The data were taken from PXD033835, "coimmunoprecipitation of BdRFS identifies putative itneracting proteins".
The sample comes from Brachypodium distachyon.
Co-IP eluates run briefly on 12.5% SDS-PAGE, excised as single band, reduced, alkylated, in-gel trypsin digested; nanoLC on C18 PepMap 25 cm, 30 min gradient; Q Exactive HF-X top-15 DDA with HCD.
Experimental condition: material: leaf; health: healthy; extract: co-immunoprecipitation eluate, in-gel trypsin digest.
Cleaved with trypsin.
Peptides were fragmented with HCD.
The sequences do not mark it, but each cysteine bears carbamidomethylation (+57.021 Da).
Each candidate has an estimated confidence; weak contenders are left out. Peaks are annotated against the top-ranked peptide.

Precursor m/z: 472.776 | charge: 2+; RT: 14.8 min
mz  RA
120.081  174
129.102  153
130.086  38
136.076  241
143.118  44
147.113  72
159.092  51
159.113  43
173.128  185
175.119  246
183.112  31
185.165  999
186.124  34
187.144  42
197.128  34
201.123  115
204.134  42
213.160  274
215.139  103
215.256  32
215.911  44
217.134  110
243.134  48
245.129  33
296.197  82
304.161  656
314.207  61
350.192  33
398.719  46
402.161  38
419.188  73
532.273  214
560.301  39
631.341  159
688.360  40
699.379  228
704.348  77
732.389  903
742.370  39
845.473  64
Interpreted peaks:
173.13: int TV-CO
175.12: y(1)
183.11: int TV-H2O
185.17: a(2)
187.14: int IT-CO
197.13: int IT-H2O
201.12: int TV
213.16: b(2)
215.14: int IT
296.20: b(3)-H2O
304.16: y(2)
314.21: b(3)
402.16: y(3)-NH3
419.19: y(3)
532.27: y(4)
631.34: y(5)
732.39: y(6)
845.47: y(7)
Sequence: VITVLDER (confident, 99%)
Modified residues: none | Monoisotopic mass: 943.5338 Da | Backbone bonds with an ion: 7 of 7 | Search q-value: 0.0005 | Source protein: Sedoheptulose-1,7-bisphosphatase, chloroplastic (LOC100828873, I1HTG2)